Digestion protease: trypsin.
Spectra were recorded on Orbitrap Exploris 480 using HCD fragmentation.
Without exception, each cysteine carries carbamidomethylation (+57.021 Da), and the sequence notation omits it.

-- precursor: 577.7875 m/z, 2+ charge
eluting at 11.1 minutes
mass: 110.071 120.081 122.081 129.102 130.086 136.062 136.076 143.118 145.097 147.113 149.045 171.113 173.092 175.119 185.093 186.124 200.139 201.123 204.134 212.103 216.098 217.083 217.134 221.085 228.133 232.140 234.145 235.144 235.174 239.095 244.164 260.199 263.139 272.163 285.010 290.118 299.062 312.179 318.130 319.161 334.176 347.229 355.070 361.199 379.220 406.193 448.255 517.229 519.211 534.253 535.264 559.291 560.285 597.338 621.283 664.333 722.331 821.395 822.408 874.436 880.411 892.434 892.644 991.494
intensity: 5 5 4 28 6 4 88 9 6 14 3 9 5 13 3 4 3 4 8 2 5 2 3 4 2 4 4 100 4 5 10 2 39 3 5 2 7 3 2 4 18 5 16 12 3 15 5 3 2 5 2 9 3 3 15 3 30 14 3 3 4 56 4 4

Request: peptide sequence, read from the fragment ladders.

The precursor at m/z 577.7875, charge 2+, has a neutral mass of 1153.560 Da.

y series read C-terminus first; origin at water plus a proton (19.018):
y1 147.113: +128.095 = K
y2 204.134: +57.021 = G
y3 319.161: +115.027 = D
y4 406.193: +87.032 = S
y5 534.253: +128.060 = Q
y6 621.283: +87.030 = S
y7 722.331: +101.048 = T
y8 821.395: +99.064 = V
y9 892.434: +71.039 = A
From the last y ion to the intact peptide (MH+): 262.13 = perhaps V + Y (order unknown)

Here is the b series, read from the N-terminus and starting from a proton (1.007):
b2 263.139: +262.132 = perhaps V + Y (order unknown)
b3 334.176: +71.037 = A

What the steps support is [262.132 Da]AVTSQSDGK; they leave the rest open.

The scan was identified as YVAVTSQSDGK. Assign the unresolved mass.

262.132 Da is YV, whose residues add up to 262.132.
Total: 1153.562 Da calculated, 1153.560 Da from the precursor.

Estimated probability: 99%
Annotated peaks: 235.144: a2 | 136.076: Imm-Y | 892.434: y9 | 263.139: b2 | 722.331: y7 | 129.102: y1-H2O | 334.176: b3 | 406.193: y4 | 621.283: y6 | 821.395: y8 | 147.113: y1 | 171.113: internal-VA | 143.118: internal-VA-CO | 204.134: y2 | 130.086: y1-NH3 | 216.098: internal-SQ | 534.253: y5 | 201.123: internal-VT | 186.124: y2-H2O | 319.161: y3 | 517.229: y5-NH3